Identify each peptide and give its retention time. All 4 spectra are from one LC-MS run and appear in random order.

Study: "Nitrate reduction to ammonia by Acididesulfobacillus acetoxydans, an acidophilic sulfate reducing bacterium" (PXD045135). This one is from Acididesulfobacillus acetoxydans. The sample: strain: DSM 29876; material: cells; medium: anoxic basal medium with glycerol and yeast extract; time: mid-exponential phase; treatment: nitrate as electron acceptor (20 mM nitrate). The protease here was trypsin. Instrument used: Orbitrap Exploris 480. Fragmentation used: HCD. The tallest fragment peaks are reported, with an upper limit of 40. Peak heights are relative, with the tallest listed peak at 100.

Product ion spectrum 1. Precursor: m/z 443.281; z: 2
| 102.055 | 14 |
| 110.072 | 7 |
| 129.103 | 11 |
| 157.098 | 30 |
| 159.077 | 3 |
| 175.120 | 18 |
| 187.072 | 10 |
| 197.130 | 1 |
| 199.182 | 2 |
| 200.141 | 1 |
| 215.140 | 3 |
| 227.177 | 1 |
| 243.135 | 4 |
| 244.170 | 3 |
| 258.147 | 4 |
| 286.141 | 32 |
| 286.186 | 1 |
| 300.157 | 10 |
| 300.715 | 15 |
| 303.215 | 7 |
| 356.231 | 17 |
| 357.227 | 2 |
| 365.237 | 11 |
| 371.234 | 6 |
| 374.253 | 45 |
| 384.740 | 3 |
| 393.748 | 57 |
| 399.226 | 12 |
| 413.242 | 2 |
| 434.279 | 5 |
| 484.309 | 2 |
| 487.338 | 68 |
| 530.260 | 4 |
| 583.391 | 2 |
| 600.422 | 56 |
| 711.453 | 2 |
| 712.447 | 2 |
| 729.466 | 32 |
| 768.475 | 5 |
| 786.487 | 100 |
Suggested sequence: VGELIAKR
ID confidence: 0.99
Explained peaks:
102.055  imm. E
129.103  a2
157.098  b2
159.077  int(GE-CO)
175.120  y1
187.072  int(GE)
199.182  int(LI-CO)
200.141  int(AK)
215.140  int(EL-CO)
227.177  int(LI)
243.135  int(EL)
244.170  y4++
258.147  a3
286.141  b3
286.186  y2-NH3
300.157  int(GEL)
300.715  y5++
303.215  y2
356.231  y6-H2O++
357.227  y3-NH3
365.237  y6++
371.234  a4
374.253  y3
384.740  y7-H2O++
393.748  y7++
399.226  b4
413.242  int(GELI)
434.279  precursor-H2O++
487.338  y4
583.391  y5-NH3
600.422  y5
729.466  y6
768.475  y7-H2O
786.487  y7
tR = 8.3 min

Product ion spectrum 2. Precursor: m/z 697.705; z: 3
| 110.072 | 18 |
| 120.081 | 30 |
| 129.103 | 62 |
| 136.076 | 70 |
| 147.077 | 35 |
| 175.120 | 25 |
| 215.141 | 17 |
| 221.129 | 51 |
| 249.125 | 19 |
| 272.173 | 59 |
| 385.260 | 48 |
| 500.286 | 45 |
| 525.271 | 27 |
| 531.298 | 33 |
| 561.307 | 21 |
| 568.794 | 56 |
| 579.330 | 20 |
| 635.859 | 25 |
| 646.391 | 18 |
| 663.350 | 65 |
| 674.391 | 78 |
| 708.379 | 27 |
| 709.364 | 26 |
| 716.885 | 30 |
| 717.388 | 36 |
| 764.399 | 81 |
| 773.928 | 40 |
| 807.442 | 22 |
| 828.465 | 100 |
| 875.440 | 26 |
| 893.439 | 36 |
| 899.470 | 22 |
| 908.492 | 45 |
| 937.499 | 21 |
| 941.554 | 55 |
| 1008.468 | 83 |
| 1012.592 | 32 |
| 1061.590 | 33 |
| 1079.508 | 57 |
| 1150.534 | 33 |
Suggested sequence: KVEGFLPGLAADETYDIPR
ID confidence: 0.99
Explained peaks:
120.081  imm. F
136.076  imm. Y
175.120  y1
272.173  y2
385.260  y3
500.286  y4
525.271  int(PGLAAD)
561.307  b5
663.350  y5
674.391  b6
709.364  y13++
764.399  y6
828.465  b8
875.440  y7-H2O
893.439  y7
941.554  b9
1008.468  y8
1012.592  b10
1079.508  y9
1150.534  y10
tR = 31.8 min

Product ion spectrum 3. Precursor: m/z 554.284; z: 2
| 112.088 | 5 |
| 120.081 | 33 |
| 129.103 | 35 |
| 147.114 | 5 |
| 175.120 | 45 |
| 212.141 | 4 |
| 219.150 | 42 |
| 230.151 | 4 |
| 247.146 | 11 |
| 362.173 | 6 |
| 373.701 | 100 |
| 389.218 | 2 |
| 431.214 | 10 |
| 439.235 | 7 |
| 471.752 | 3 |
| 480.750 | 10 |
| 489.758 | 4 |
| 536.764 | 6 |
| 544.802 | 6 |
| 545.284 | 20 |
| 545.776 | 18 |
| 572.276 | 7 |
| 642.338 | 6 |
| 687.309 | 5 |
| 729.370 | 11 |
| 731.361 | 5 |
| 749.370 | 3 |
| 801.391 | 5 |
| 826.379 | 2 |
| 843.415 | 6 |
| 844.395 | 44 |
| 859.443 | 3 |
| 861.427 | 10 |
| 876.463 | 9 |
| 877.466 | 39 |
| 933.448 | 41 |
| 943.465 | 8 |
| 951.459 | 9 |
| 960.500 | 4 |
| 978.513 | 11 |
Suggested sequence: FVDSGGRVDR
ID confidence: 0.99
Explained peaks:
112.088  imm. R-NH3
120.081  imm. F
175.120  y1
219.150  a2
247.146  b2
362.173  b3
373.701  y7++
389.218  y3
431.214  y8++
480.750  y9++
545.284  precursor-H2O++
545.776  precursor-NH3++
642.338  y6-NH3
729.370  y7-NH3
801.391  b8-NH3
843.415  y8-H2O
844.395  y8-NH3
861.427  y8
933.448  b9
943.465  y9-NH3
960.500  y9
tR = 6.8 min

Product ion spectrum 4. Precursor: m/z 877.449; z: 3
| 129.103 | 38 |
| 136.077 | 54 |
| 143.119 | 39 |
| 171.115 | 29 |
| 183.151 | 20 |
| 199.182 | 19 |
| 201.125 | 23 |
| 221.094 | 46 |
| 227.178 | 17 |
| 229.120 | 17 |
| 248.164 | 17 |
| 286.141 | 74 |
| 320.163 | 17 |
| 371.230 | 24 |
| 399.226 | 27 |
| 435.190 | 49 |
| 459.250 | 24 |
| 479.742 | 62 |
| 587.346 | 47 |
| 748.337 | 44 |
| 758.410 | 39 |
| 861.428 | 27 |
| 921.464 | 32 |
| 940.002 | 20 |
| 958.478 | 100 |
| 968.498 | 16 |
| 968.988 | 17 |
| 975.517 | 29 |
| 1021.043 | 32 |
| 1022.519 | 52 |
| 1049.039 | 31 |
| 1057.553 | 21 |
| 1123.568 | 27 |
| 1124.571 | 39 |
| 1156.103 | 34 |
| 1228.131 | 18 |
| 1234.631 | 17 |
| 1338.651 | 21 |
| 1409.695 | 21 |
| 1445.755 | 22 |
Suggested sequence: YGVDVM[Oxidation]ALLDKANTTTYGNPELTK
ID confidence: 0.99
Explained peaks:
129.103  y1-H2O
136.077  imm. Y
221.094  b2
248.164  y2
320.163  b3
435.190  b4
587.346  y5
758.410  y7
921.464  y8
940.002  y17++
975.517  y18++
1022.519  y9
1049.039  y19++
1123.568  y10
1338.651  y12
1409.695  y13
Probable second peptide in the scan: VADLIDANAEKLAM[Oxidation]IETLDNGKPIRETTGIDVPLSSDHFR/5 at m/z 877.06, with b2 171.115, b3 286.141, b4 399.226, y3 459.250, y6 748.337, y7 861.428, y8 958.478, y9 1057.553
tR = 33.2 min